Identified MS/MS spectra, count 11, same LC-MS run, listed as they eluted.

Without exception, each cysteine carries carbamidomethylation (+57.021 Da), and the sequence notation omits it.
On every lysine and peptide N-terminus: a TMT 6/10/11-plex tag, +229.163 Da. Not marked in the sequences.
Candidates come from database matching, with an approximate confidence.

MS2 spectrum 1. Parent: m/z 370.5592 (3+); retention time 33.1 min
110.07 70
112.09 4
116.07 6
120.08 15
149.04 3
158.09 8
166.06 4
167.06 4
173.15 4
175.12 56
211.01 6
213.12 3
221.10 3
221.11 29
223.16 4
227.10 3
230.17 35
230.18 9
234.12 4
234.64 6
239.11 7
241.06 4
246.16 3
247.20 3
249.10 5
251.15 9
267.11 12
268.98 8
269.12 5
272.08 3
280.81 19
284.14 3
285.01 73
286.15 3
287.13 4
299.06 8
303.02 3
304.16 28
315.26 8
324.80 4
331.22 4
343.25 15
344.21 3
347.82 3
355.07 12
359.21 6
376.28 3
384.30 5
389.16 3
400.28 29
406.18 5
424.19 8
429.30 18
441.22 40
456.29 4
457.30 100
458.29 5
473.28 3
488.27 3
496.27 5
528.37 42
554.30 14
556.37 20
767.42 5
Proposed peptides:
- LGGVLHER (99%)
Organism: Homo sapiens
Peak labels: 110.07 -> immonium H | 112.09 -> immonium R-17 | 158.09 -> y1-17 | 175.12 -> y1 | 221.11 -> y3^2 | 223.16 -> int(LH-28) | 230.17 -> cleaved tag | 239.11 -> int(HE-28) | 249.10 -> int(HE-18) | 251.15 -> int(LH) | 267.11 -> int(HE) | 286.15 -> y2-18 | 287.13 -> y2-17 | 304.16 -> y2 | 315.26 -> a1 | 343.25 -> b1 | 400.28 -> b2 | 424.19 -> y3-17 | 429.30 -> a3 | 441.22 -> y3 | 457.30 -> b3 | 528.37 -> a4 | 554.30 -> y4 | 556.37 -> b4 | 767.42 -> y7

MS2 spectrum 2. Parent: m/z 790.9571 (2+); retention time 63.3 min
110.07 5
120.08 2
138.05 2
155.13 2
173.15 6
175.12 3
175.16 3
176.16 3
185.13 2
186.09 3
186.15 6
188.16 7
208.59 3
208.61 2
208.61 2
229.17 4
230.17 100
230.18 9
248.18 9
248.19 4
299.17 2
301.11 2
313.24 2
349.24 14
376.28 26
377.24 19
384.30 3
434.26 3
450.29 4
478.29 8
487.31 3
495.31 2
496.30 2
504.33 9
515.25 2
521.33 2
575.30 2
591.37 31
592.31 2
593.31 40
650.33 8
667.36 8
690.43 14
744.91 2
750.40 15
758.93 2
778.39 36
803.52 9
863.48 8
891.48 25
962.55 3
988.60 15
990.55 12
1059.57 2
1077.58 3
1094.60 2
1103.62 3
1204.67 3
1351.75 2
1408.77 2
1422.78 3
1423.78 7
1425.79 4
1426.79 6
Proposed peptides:
- FTDGQLVSQK (99%)
Organism: Homo sapiens
Peak labels: 120.08 -> immonium F | 186.09 -> int(GQ) | 230.17 -> cleaved tag | 299.17 -> int(GQL) | 301.11 -> int(DGQ) | 349.24 -> a1 | 376.28 -> y1 | 377.24 -> b1 | 450.29 -> a2 | 478.29 -> b2 | 487.31 -> y2-17 | 504.33 -> y2 | 575.30 -> b3-18 | 591.37 -> y3 | 593.31 -> b3 | 650.33 -> b4 | 690.43 -> y4 | 750.40 -> a5 | 778.39 -> b5 | 803.52 -> y5 | 863.48 -> a6 | 891.48 -> b6 | 962.55 -> a7 | 988.60 -> y7 | 990.55 -> b7 | 1059.57 -> b8-18 | 1077.58 -> b8 | 1103.62 -> y8 | 1204.67 -> y9

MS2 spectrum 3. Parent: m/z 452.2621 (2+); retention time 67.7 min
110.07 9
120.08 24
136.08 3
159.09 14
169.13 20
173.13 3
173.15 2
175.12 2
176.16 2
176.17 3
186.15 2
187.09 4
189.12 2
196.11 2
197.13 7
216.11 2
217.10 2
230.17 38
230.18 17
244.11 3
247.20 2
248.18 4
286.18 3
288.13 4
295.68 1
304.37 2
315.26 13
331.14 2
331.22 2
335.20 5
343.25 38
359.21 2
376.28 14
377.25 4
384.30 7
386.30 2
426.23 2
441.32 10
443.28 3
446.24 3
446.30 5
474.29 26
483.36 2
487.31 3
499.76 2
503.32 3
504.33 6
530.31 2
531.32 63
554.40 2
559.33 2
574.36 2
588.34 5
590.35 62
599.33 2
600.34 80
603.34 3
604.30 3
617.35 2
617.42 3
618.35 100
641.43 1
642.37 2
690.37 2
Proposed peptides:
- LMGSPVA (85%)
Organism: Homo sapiens
Peak labels: 169.13 -> int(PV-28) | 189.12 -> y2 | 197.13 -> int(PV) | 230.17 -> cleaved tag | 286.18 -> y3 | 315.26 -> a1 | 343.25 -> b1 | 446.30 -> a2 | 474.29 -> b2 | 503.32 -> a3 | 531.32 -> b3 | 590.35 -> a4 | 600.34 -> b4-18 | 618.35 -> b4

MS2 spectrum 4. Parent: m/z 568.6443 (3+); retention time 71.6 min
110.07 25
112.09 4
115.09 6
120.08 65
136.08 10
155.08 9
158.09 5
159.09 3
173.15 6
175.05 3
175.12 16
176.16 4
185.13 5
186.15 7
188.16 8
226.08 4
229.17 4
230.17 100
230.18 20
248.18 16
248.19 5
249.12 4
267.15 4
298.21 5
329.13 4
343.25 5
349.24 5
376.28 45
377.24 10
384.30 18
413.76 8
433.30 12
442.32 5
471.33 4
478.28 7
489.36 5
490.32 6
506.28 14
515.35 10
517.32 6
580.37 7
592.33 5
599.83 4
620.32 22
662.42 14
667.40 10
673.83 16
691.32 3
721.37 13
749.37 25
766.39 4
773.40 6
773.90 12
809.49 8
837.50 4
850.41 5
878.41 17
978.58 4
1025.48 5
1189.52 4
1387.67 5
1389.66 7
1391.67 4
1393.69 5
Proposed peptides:
- FENEEFFRK (99%)
Organism: Homo sapiens
Peak labels: 112.09 -> immonium R-17 | 120.08 -> immonium F | 230.17 -> cleaved tag | 349.24 -> a1 | 376.28 -> y1 | 377.24 -> b1 | 413.76 -> y4^2 | 478.28 -> y5^2 | 506.28 -> b2 | 515.35 -> y2-17 | 592.33 -> a3 | 599.83 -> y7^2 | 620.32 -> b3 | 662.42 -> y3-17 | 721.37 -> a4 | 749.37 -> b4 | 809.49 -> y4-17 | 850.41 -> a5 | 878.41 -> b5 | 1025.48 -> b6

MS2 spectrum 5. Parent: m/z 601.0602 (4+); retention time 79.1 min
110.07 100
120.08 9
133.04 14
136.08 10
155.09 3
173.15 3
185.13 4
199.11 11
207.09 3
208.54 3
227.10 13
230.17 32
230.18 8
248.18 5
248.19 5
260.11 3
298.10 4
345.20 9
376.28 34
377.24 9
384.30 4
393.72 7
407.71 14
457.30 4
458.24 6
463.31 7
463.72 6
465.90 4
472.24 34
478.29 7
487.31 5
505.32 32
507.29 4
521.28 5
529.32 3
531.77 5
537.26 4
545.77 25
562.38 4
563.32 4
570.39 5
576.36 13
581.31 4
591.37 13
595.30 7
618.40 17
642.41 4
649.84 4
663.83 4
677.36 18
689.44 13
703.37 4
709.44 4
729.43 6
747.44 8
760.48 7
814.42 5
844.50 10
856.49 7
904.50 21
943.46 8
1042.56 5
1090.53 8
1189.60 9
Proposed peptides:
- FWNHEFVHCAPEIEK (99%)
Organism: Homo sapiens
Peak labels: 110.07 -> immonium H | 120.08 -> immonium F | 133.04 -> immonium C(cam) | 199.11 -> int(PE-28) | 227.10 -> int(PE) | 230.17 -> cleaved tag | 298.10 -> int(HC) | 376.28 -> y1 | 377.24 -> b1 | 407.71 -> b4^2 | 463.72 -> b5-17^2 | 472.24 -> b5^2 | 487.31 -> y2-18 | 505.32 -> y2 | 537.26 -> b6-17^2 | 545.77 -> b6^2 | 563.32 -> b2 | 595.30 -> b7^2 | 618.40 -> y3 | 663.83 -> b8^2 | 677.36 -> b3 | 729.43 -> y4-18 | 747.44 -> y4 | 814.42 -> b4 | 844.50 -> y5 | 943.46 -> b5 | 1090.53 -> b6 | 1189.60 -> b7
Likely co-fragmented peptide: FTLPTDHALAEK (3+), giving 478.29 -> b2 | 576.36 -> y3 | 591.37 -> b3 | 689.44 -> y4 | 760.48 -> y5 | 904.50 -> b6

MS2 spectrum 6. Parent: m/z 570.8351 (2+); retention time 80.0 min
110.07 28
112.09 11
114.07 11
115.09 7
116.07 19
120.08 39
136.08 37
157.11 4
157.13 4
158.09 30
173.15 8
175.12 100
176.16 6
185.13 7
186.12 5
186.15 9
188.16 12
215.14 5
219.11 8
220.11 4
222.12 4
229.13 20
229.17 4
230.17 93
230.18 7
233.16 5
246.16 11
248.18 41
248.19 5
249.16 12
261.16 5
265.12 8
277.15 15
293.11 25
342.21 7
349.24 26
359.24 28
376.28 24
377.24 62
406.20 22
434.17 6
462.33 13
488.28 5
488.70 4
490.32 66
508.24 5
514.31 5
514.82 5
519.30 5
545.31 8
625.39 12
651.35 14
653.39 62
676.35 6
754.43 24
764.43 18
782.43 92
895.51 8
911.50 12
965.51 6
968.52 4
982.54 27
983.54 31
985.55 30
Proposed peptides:
- FIYEIAR (99%)
Organism: Homo sapiens
Peak labels: 112.09 -> immonium R-17 | 120.08 -> immonium F | 136.08 -> immonium Y | 157.11 -> y1-18 | 157.13 -> int(IA-28) | 158.09 -> y1-17 | 175.12 -> y1 | 185.13 -> int(IA) | 229.13 -> y2-17 | 230.17 -> cleaved tag | 246.16 -> y2 | 249.16 -> int(IY-28) | 265.12 -> int(YE-28) | 277.15 -> int(IY) | 293.11 -> int(YE) | 342.21 -> y3-17 | 349.24 -> a1 | 359.24 -> y3 | 377.24 -> b1 | 406.20 -> int(IYE) | 462.33 -> a2 | 488.28 -> y4 | 490.32 -> b2 | 625.39 -> a3 | 651.35 -> y5 | 653.39 -> b3 | 754.43 -> a4 | 764.43 -> y6 | 782.43 -> b4 | 895.51 -> b5

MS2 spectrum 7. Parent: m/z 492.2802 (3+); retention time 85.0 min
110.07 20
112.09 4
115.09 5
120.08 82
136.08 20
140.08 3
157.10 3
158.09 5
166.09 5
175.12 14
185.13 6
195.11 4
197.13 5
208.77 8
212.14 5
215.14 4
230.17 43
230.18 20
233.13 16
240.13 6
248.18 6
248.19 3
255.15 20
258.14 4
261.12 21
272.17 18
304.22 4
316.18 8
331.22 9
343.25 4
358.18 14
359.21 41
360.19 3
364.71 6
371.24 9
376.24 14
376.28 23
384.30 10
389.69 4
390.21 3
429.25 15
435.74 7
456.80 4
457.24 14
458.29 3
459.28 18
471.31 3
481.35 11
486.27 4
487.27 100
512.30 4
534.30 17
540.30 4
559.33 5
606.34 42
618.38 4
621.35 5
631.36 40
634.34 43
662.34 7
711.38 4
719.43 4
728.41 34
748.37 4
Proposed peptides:
- EQFIPPYVPR (99%)
Organism: Homo sapiens
Peak labels: 112.09 -> immonium R-17 | 120.08 -> immonium F | 136.08 -> immonium Y | 158.09 -> y1-17 | 175.12 -> y1 | 195.11 -> int(PP) | 197.13 -> int(VP) | 230.17 -> cleaved tag | 233.13 -> int(PY-28) | 255.15 -> y2-17 | 261.12 -> int(PY) | 272.17 -> y2 | 316.18 -> y5^2 | 331.22 -> a1 | 358.18 -> int(PPY) | 359.21 -> b1 | 360.19 -> int(PYV) | 364.71 -> y6^2 | 371.24 -> y3 | 457.24 -> int(PPYV) | 459.28 -> a2 | 486.27 -> int(QFIP) | 487.27 -> b2 | 534.30 -> y4 | 606.34 -> a3 | 631.36 -> y5 | 634.34 -> b3 | 711.38 -> y6-17 | 728.41 -> y6

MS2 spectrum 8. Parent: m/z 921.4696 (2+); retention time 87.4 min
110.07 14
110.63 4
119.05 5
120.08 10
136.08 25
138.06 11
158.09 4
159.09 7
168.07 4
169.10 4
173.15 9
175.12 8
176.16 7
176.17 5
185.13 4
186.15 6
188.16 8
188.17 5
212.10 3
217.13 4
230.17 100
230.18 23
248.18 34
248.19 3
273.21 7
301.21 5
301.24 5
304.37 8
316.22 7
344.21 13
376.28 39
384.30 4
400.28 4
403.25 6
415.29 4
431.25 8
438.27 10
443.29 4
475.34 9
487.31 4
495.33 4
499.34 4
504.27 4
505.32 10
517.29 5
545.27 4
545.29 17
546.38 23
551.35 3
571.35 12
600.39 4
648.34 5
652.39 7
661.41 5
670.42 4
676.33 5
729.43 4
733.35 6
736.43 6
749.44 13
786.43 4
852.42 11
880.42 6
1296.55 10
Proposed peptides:
- NSNMGFWDDAVK (99%)
Organism: Homo sapiens
Peak labels: 120.08 -> immonium F | 159.09 -> immonium W | 230.17 -> cleaved tag | 316.22 -> a1 | 344.21 -> b1 | 376.28 -> y1 | 403.25 -> a2 | 431.25 -> b2 | 475.34 -> y2 | 517.29 -> a3 | 545.29 -> b3 | 546.38 -> y3 | 648.34 -> a4 | 661.41 -> y4 | 676.33 -> b4 | 733.35 -> b5 | 852.42 -> a6 | 880.42 -> b6 | 1296.55 -> b9

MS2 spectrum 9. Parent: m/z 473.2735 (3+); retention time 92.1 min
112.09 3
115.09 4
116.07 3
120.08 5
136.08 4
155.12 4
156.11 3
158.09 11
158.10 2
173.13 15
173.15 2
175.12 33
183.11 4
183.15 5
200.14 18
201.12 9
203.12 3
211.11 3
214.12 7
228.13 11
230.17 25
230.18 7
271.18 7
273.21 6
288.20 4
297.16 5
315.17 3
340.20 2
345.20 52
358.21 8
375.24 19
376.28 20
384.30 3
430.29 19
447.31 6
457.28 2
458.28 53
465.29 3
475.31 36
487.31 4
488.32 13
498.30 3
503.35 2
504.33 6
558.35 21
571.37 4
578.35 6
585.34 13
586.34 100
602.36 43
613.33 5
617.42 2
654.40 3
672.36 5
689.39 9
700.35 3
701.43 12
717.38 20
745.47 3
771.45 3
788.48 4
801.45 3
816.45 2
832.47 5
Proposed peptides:
- DLQMVNISLR (99%)
Organism: Homo sapiens
Peak labels: 112.09 -> immonium R-17 | 158.09 -> y1-17 | 173.13 -> int(IS-28) | 175.12 -> y1 | 183.11 -> int(IS-18) | 200.14 -> int(NI-28) | 201.12 -> int(IS) | 214.12 -> int(VN) | 228.13 -> int(NI) | 230.17 -> cleaved tag | 271.18 -> y2-17 | 288.20 -> y2 | 297.16 -> int(NIS-18) | 315.17 -> int(NIS) | 345.20 -> b1 | 358.21 -> y3-17 | 375.24 -> y3 | 430.29 -> a2 | 458.28 -> b2 | 488.32 -> y4 | 558.35 -> a3 | 585.34 -> y5-17 | 586.34 -> b3 | 602.36 -> y5 | 689.39 -> a4 | 700.35 -> b4-17 | 701.43 -> y6 | 717.38 -> b4 | 816.45 -> b5 | 832.47 -> y7

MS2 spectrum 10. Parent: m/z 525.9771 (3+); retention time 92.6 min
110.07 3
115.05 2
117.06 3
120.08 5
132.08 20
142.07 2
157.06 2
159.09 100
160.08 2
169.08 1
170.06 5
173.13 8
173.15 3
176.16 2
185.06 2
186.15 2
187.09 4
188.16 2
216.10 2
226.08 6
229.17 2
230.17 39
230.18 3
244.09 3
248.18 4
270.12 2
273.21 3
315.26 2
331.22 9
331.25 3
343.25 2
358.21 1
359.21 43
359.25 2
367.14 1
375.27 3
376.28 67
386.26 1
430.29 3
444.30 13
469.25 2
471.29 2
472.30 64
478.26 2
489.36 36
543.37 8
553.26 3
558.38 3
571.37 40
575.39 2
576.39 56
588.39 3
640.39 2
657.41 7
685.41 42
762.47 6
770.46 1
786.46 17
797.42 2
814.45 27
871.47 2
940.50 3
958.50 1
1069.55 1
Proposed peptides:
- ELVNEWSLK (99%)
Organism: Homo sapiens
Peak labels: 159.09 -> immonium W | 216.10 -> int(NE-28) | 226.08 -> int(NE-18) | 230.17 -> cleaved tag | 244.09 -> int(NE) | 331.22 -> a1 | 359.21 -> b1 | 359.25 -> y1-17 | 376.28 -> y1 | 444.30 -> a2 | 472.30 -> b2 | 489.36 -> y2 | 543.37 -> a3 | 558.38 -> y3-18 | 571.37 -> b3 | 576.39 -> y3 | 657.41 -> a4 | 685.41 -> b4 | 762.47 -> y4 | 786.46 -> a5 | 797.42 -> b5-17 | 814.45 -> b5 | 1069.55 -> b7-18

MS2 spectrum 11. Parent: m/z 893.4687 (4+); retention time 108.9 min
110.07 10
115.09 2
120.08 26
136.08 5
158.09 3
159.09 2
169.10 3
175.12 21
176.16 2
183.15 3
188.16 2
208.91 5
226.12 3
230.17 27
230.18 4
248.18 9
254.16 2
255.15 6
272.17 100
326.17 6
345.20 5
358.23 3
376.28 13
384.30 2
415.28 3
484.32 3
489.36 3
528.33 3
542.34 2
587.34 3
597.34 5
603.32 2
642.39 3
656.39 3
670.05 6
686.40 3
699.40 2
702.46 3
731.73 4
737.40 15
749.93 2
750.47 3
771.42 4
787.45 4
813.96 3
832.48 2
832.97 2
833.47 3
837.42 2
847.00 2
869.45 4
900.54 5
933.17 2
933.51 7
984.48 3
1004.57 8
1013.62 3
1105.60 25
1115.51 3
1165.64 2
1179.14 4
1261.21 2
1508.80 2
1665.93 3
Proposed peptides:
- DKPVQIRPWNLSDSDFVMDGSQPLDPR (90%)
Peak labels: 120.08 -> immonium F | 158.09 -> y1-17 | 159.09 -> immonium W | 175.12 -> y1 | 226.12 -> int(QP) | 230.17 -> cleaved tag | 254.16 -> y2-18 | 255.15 -> y2-17 | 272.17 -> y2 | 326.17 -> int(PLD) | 345.20 -> b1 | 597.34 -> y5 | 670.05 -> b13^3 | 702.46 -> b2 | 737.40 -> b15^3 | 847.00 -> b10^2 | 869.45 -> y8 | 984.48 -> y9 | 1004.57 -> b13^2 | 1105.60 -> b15^2 | 1115.51 -> y10 | 1179.14 -> b16^2

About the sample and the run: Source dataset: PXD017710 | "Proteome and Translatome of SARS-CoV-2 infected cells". Species of origin: Homo sapiens. Sample conditions: run type: fraction series; material: cells; fraction: 5. Peptides were produced with trypsin as the protease. Spectra were recorded on Q Exactive HF using HCD fragmentation.